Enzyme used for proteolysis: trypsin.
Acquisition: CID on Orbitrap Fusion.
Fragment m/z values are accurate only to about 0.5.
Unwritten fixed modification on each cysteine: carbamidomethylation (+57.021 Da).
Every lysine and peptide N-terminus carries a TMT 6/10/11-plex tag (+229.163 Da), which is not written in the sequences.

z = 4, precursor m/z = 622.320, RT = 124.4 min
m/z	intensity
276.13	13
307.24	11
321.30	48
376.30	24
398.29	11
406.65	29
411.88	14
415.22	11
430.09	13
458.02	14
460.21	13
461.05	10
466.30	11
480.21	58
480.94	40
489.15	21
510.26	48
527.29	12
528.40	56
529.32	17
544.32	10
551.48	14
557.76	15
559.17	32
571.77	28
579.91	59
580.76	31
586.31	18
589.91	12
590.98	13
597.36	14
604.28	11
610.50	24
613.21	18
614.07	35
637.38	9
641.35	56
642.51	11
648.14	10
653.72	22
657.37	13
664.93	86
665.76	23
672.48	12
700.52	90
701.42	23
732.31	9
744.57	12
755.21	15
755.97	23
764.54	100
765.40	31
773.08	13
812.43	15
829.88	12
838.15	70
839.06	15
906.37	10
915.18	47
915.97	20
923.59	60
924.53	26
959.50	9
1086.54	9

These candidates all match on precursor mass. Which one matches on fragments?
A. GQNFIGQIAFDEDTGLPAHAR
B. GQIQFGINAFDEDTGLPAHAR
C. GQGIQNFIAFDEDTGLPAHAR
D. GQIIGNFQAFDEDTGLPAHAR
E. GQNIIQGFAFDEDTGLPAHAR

D

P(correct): 0.99
Ion assignments: y14^2 = 764.54 | y13^2 = 700.52 | y12^2 = 664.93 | y15^2 = 838.15 | y17^2 = 923.59 | b3 = 528.40 | b4 = 641.35 | y14^3 or b3-H2O = 510.26 | y15^3 = 559.17 | b10^2 or y18^3 = 653.72 | b3 isotope = 529.32 | b6 = 812.43 | y5 = 551.48 | y8^2 = 411.88 | b2 = 415.22 | b4 isotope = 642.51 | b7 = 959.50